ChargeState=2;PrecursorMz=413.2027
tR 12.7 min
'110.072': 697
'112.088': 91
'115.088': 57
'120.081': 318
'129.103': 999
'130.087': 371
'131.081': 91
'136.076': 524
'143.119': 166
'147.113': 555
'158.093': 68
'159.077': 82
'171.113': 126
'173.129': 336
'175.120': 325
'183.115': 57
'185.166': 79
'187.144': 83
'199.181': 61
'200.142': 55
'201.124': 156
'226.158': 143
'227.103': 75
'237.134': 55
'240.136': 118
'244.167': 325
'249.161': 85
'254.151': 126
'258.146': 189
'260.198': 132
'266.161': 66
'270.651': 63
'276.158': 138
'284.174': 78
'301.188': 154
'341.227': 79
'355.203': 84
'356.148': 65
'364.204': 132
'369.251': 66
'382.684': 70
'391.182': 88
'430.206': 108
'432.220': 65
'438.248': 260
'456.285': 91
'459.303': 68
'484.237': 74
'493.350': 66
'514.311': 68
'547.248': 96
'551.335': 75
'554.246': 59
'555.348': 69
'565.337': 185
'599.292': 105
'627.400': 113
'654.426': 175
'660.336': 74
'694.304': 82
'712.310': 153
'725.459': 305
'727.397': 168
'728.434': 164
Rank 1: LGTYDEK
Chance of being right: 99%
Modified residues: none | Elemental formula: C36H56N8O14 | Calculated mass: 824.3916 Da | Precursor error: -0.9 ppm | Intensity explained: 38%
Marked peaks: y1-H2O (129.103); y1-NH3 (130.087); immonium Y (136.076); a2 (143.119); y1 (147.113); b2 (171.113); a3 (244.167); b3-H2O (254.151); y2-H2O (258.146); y2 (276.158); y3 (391.182); y4 (554.246); y6-H2O (694.304); y6 (712.310)

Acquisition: Proteolysis: trypsin. The experiment used HCD for fragmentation.